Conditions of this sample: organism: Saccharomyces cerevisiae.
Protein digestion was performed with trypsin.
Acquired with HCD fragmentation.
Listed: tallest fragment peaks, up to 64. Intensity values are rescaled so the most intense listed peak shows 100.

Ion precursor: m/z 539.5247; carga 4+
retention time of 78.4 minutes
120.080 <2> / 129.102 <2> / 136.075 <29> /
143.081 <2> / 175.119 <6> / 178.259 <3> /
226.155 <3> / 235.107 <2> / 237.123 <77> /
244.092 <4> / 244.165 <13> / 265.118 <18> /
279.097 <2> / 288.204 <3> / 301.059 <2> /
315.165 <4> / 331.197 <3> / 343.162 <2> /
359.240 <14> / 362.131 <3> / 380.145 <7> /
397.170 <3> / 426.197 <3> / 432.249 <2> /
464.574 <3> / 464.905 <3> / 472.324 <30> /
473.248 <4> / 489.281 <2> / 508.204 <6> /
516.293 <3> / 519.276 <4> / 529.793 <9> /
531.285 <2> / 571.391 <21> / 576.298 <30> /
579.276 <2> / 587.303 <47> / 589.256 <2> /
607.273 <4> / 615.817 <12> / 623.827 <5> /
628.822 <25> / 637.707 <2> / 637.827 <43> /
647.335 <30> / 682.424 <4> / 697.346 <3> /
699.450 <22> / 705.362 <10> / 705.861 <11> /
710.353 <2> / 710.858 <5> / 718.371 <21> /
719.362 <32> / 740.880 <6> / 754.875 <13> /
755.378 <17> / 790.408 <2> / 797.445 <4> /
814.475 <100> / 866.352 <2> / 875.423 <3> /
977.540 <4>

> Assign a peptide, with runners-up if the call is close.
- GRREEIFGLDTYAAGSTSPK (99%)

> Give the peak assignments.
120.080: imm F
129.102: y1-H2O
136.075: imm Y
143.081: internal-AA
226.155: y2-H2O
235.107: internal-YA
237.123: internal-TY-CO
244.165: y2
265.118: internal-TY
315.165: y7-H2O++
331.197: y3
380.145: internal-DTY
432.249: y4
473.248: b8++
519.276: y5
529.793: b9++
576.298: y6
587.303: b10++
628.822: b11-H2O++
637.827: b11++
647.335: y7
710.353: b12-H2O++
718.371: y8
719.362: b12++
754.875: b13++
755.378: y15-H2O++

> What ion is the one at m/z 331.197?
The signal at m/z 331.197 corresponds to y3, namely the last 3 residues (SPK), charge 1+.

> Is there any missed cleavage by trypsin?
The chain stayed uncut after R2 and R3, which makes 2.

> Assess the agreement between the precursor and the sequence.
The error is -0.4 ppm, given a calculated m/z of 539.5249.

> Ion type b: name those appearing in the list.
b8, b9, b10, b11, b12 and b13.